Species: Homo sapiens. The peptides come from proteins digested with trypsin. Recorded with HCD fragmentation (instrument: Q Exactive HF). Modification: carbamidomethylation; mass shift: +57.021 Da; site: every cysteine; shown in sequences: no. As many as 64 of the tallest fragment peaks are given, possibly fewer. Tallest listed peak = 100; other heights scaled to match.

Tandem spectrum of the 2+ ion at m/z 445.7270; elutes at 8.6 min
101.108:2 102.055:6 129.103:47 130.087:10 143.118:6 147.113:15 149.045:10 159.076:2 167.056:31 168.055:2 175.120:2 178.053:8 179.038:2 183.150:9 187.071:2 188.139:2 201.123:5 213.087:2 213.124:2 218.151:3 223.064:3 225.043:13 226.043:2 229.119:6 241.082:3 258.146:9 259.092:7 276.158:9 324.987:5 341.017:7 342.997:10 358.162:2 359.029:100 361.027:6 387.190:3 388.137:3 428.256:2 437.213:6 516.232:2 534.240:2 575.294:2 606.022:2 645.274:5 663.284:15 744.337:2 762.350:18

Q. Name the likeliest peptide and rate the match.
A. KVEEEEK
Posterior probability: 98%
Lower-ranked matches: -

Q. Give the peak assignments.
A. 129.103 (y(1)-H2O), 762.350 (y(6)), 663.284 (y(5)), 147.113 (y(1)), 130.087 (y(1)-NH3), 258.146 (y(2)-H2O), 276.158 (y(2)), 437.213 (p-NH3++), 102.055 (Imm-E), 645.274 (y(5)-H2O), 387.190 (y(3)-H2O), 388.137 (int. EEE), 101.108 (a(1)), 534.240 (y(4)), 358.162 (int. VEE), 744.337 (b(6)), 516.232 (y(4)-H2O)

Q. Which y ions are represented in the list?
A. y1, y2, y4, y5 and y6.